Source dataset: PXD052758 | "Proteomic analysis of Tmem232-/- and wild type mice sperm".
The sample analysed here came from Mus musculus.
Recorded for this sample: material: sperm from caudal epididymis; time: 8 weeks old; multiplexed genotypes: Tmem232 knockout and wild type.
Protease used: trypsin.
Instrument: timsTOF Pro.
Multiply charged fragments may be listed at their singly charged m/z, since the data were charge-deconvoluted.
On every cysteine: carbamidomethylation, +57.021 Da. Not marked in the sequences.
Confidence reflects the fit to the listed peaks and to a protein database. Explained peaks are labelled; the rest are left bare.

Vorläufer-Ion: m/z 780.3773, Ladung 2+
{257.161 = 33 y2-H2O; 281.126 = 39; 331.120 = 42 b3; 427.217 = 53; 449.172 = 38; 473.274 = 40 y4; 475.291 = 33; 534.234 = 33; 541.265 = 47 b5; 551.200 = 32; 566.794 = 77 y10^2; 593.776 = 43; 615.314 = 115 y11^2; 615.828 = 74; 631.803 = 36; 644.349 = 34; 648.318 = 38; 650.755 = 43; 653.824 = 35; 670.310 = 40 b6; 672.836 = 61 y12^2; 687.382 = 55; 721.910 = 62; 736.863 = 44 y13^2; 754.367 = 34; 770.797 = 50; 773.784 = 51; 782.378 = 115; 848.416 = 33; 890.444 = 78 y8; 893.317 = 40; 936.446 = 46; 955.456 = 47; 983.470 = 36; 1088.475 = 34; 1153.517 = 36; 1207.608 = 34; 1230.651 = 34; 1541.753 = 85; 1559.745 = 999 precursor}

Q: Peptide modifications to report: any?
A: Modifications to report: none.

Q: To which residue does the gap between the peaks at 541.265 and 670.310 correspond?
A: The gap comes to 129.045. The residue that fits is glutamate (E), residue mass 129.043.

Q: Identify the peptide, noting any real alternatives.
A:
1. SQDPLESDKSPTQK: confident, 99%